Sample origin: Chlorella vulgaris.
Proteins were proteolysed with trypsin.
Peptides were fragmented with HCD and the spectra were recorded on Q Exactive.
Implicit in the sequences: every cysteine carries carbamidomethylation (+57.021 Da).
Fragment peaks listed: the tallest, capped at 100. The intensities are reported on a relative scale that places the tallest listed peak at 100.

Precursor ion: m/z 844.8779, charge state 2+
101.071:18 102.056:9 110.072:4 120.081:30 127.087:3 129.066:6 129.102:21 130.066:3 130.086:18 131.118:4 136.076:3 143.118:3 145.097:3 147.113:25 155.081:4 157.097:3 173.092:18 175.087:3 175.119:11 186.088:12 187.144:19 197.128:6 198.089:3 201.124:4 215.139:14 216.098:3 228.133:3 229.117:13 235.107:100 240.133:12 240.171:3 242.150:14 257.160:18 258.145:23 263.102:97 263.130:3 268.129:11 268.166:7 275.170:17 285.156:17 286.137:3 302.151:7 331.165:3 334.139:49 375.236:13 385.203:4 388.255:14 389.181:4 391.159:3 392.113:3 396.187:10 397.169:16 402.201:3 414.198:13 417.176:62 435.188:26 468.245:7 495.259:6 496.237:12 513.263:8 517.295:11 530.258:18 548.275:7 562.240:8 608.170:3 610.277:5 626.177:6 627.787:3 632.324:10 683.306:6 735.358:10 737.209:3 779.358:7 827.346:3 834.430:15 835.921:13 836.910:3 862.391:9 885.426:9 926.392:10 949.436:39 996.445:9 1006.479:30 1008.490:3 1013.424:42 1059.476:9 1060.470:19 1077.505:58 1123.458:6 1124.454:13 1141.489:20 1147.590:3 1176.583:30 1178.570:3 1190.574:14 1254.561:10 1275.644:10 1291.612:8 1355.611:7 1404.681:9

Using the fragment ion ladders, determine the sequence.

Converting the precursor at m/z 844.8779 (2+) to neutral mass gives 1687.741 Da.

y ions: C-terminus first, starting mass water plus a proton (19.018):
y1 147.113: +128.095 = K
y2 275.170: +128.057 = Q
y3 388.255: +113.085 = L/I
y4 517.295: +129.040 = E
y5 632.324: +115.029 = D
y6 779.358: +147.034 = M(+15.99)
y7 926.392: +147.034 = M(+15.99)
y8 1013.424: +87.032 = S
y9 1141.489: +128.065 = Q
y10 1254.561: +113.072 = L/I
y11 1355.611: +101.050 = T
The gap from the last y ion to the whole peptide (MH+) is 333.14, which corresponds to a gap (could be F + W, in either order)

b series | from N-terminus | start H+ (1.007):
b2 263.102: +262.095 = a gap (could be D + F, or M + M, in either order)
b3 334.139: +71.037 = A
b4 435.188: +101.049 = T
b5 548.275: +113.087 = L/I

Sequence with mass gaps: [262.095]ATLQSM[Oxidation]M[Oxidation]DELQK. Read L as L or I.

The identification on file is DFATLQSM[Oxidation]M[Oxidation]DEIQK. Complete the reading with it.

DF accounts for the 262.095 gap (calc. 262.095).
The peptide's calculated mass is 1687.743 Da.

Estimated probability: 0.99
Interpreted peaks:
m/z 101.07: Imm-Q
m/z 102.06: Imm-E
m/z 120.08: Imm-F
m/z 129.10: y(1)-H2O
m/z 130.09: y(1)-NH3
m/z 145.10: int(AT-CO)
m/z 147.11: y(1)
m/z 155.08: int(AT-H2O)
m/z 173.09: int(AT)
m/z 187.14: int(TL-CO)
m/z 197.13: int(TL-H2O)
m/z 198.09: int(QS-H2O)
m/z 215.14: int(TL)
m/z 216.10: int(QS)
m/z 235.11: a(2)
m/z 242.15: int(LQ)
m/z 257.16: y(2)-H2O
m/z 258.15: y(2)-NH3
m/z 263.10: b(2)
m/z 275.17: y(2)
m/z 334.14: b(3)
m/z 388.26: y(3)
m/z 392.11: int(M[Oxidation]DE)
m/z 417.18: b(4)-H2O
m/z 435.19: b(4)
m/z 517.30: y(4)
m/z 530.26: b(5)-H2O
m/z 548.28: b(5)
m/z 562.24: y(9)-H2O++
m/z 627.79: y(10)++
m/z 632.32: y(5)
m/z 779.36: y(6)
m/z 862.39: y(7)-CH4SO
m/z 926.39: y(7)
m/z 1013.42: y(8)
m/z 1124.45: y(9)-NH3
m/z 1141.49: y(9)
m/z 1190.57: y(10)-CH4SO
m/z 1254.56: y(10)
m/z 1291.61: y(11)-CH4SO
m/z 1355.61: y(11)